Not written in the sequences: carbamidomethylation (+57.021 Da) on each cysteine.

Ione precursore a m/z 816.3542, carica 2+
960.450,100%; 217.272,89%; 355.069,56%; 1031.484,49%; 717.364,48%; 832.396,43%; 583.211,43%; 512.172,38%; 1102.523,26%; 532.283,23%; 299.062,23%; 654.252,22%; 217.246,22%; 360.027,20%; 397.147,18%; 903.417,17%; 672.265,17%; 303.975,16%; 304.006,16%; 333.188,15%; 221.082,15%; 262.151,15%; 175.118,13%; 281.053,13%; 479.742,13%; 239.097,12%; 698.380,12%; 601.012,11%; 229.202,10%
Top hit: EGGGGGDAAGADGGAGAAASR (firm, 99%)
Modifications: none; Error: +0.4 ppm; Bond coverage: 10 of 20; Protein: non-specific serine/threonine protein kinase (KSR1, A0A3Q1LQP3); Protein positions: 16-36; Observed mass: 1630.694 Da; Stretches of unproven order: E1-D7, G13-A15, G16-A18
Fragment assignments: y1 = 175.118; y2 = 262.151; y3 = 333.188; b6-H2O = 397.147; b7-H2O = 512.172; y6 = 532.283; b8-H2O = 583.211; b9-H2O = 654.252; b9 = 672.265; y9 = 717.364; y10 = 832.396; y11 = 903.417; y12 = 960.450; y13 = 1031.484; y14 = 1102.523

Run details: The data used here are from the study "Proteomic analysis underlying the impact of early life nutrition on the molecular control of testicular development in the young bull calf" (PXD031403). Sampled organism(s): Bos taurus. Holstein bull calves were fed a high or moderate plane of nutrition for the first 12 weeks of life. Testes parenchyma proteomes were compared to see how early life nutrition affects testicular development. Conditions of this sample: material: testes parenchyma. Proteins were proteolysed with trypsin. Instrument: Q Exactive; fragmentation: HCD.